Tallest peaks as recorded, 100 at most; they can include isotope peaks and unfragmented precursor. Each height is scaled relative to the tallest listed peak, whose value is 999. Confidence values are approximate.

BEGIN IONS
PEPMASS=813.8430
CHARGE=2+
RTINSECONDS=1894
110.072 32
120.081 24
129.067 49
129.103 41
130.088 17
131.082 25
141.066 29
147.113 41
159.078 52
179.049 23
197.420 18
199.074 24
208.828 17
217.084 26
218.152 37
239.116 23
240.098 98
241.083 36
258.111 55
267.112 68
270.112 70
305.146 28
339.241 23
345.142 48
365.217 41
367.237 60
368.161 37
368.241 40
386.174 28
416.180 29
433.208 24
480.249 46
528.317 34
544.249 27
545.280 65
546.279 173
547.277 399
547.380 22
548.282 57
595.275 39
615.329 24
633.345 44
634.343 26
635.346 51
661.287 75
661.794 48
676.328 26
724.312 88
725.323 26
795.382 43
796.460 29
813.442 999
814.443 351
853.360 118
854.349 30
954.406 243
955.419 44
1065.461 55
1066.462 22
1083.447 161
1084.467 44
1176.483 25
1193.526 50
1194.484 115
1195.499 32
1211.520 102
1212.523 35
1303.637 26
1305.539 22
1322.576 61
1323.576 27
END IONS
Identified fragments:
* 120.081 = Imm-F
* 129.103 = y1-H2O
* 130.088 = y1-NH3
* 131.082 = a2
* 141.066 = b2-H2O
* 147.113 = y1
* 159.078 = b2
* 199.074 = int(SE-H2O)
* 217.084 = int(SE)
* 218.152 = y2
* 240.098 = int(EQ-H2O)
* 258.111 = int(EQ)
* 270.112 = b3-H2O
* 345.142 = int(SEQ)
* 365.217 = y3
* 416.180 = b4
* 480.249 = y4
* 595.275 = y5
* 661.287 = y11-H2O++
* 661.794 = y11-H2O++ M+1
* 724.312 = y6
* 853.360 = y7
* 954.406 = y8
* 1065.461 = y9-H2O
* 1066.462 = y9-H2O M+1
* 1083.447 = y9
* 1194.484 = y10-NH3
* 1211.520 = y10
* 1212.523 = y10 M+1
Best hit: ASEQQETEEDDFAK [almost certain]
Formula: C66H99N17O31; Error: +1.3 ppm; Share of listed intensity explained: 36%; Backbone bonds with an ion: 11 of 13; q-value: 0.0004; Protein: Aspartate--tRNA ligase, cytoplasmic (dars1, A0AUR8); Residues: 43-56; Specificity: one end was not made by the enzyme

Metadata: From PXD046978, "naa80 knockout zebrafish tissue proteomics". The biological source of the sample is Danio rerio. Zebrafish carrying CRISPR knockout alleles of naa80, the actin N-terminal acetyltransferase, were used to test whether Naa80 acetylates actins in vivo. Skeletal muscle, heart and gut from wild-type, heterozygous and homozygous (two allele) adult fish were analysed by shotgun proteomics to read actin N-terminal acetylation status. Peptides were produced with trypsin as the protease. The spectra come from Orbitrap Exploris 480, and fragmentation was by HCD.